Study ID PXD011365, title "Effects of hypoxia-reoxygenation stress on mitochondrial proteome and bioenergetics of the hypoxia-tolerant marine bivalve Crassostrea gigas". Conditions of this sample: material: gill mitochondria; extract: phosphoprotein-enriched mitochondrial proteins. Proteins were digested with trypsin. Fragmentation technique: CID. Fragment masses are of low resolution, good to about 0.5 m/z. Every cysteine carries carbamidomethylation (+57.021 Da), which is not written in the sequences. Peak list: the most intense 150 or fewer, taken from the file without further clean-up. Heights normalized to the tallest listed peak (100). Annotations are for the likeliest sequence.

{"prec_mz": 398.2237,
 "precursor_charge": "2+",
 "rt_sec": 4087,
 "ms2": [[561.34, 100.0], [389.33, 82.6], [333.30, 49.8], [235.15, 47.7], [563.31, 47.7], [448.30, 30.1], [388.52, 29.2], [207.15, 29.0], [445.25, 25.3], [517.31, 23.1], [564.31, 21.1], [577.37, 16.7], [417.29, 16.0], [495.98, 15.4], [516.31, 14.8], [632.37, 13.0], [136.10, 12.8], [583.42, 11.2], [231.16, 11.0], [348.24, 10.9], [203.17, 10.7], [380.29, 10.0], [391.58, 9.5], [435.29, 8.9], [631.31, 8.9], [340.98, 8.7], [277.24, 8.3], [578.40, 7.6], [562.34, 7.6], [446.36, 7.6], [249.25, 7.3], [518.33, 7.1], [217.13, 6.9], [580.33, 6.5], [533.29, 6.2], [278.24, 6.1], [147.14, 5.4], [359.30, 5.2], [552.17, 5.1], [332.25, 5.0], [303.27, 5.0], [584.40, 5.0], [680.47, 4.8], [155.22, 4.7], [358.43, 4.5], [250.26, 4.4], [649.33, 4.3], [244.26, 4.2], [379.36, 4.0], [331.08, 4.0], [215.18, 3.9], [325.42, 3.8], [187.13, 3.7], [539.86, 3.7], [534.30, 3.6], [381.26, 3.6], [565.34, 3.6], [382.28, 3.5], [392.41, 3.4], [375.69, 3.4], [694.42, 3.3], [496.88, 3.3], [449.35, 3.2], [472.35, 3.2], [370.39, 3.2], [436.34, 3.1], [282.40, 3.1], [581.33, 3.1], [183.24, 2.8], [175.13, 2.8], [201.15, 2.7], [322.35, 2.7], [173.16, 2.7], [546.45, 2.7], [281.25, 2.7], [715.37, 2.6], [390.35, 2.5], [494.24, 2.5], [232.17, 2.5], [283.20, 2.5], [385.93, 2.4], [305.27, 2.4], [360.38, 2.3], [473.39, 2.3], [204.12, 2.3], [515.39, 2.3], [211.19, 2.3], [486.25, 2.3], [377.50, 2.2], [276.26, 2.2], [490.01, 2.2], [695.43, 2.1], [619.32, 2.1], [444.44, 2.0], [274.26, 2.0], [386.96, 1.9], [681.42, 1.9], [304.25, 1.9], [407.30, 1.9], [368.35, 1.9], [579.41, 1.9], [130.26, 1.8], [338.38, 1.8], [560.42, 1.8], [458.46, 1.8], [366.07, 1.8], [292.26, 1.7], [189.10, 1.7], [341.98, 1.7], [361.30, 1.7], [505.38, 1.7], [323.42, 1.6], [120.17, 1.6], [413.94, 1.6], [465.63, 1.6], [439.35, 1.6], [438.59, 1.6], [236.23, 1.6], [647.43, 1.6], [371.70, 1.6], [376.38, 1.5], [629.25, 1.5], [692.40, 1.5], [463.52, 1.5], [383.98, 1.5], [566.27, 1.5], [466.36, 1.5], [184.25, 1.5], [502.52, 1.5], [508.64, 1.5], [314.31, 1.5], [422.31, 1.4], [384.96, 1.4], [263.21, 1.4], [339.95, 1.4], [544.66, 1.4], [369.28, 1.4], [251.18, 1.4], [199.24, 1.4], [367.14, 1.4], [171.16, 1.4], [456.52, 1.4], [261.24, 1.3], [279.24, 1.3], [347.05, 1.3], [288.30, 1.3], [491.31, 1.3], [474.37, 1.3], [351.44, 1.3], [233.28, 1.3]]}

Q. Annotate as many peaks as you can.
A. y1 at 147.14 | y2 at 244.26 | y4 at 448.30 | y5 at 561.34 | y6 at 632.37 | b2 at 235.15 | b3 at 348.24 | b6 at 649.33 | b2-H2O at 217.13 | b6-H2O at 631.31 | a2 at 207.15 | p-H2O++ at 389.33 | y4 isotope at 449.35 | y5 isotope at 562.34

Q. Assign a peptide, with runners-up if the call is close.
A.
  YAIGFPK - high

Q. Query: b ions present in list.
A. b2, b3 and b6.